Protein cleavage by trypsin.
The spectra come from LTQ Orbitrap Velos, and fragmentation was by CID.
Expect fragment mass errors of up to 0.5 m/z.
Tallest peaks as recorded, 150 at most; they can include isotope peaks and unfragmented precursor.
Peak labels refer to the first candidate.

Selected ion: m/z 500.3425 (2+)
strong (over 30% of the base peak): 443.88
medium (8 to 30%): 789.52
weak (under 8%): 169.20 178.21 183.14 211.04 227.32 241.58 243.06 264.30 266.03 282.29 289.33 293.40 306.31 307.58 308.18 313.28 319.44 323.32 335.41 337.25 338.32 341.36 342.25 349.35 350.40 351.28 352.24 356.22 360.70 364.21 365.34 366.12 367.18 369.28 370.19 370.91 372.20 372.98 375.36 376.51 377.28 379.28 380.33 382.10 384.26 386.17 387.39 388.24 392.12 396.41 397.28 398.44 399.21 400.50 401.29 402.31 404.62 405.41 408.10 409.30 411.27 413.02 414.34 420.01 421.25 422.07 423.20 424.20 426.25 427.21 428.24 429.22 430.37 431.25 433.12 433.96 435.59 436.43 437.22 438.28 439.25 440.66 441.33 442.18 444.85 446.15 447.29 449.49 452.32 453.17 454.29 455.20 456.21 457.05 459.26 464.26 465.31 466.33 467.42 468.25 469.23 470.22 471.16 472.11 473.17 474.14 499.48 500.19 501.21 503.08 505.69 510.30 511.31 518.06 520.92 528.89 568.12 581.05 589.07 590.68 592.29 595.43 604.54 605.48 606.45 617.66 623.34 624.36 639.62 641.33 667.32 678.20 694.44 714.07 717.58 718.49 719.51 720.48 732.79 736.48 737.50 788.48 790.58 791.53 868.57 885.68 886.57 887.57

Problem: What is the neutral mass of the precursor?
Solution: Neutral mass: 998.670 Da; formula: (m/z − 1.00728) × 2.

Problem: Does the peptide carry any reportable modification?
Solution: Modified: yes (a SILAC label on K9).

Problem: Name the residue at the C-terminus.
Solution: Lysine, K.

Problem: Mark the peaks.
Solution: 789.52 y7, 886.57 y8, 443.88 y8^2, 623.34 b6, 624.36 b6 M+1, 790.58 y7 M+1, 887.57 y8 M+1

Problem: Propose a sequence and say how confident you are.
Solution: IPALDLLIK[Label:2H(4)] [99%]

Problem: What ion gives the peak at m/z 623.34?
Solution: The ion observed at m/z 623.34 is b6. It represents the first 6 residues (IPALDL), charge 1+.

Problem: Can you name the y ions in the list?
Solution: y7 and y8.

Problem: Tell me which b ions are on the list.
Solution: b6.

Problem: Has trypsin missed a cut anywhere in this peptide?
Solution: No missed cleavages.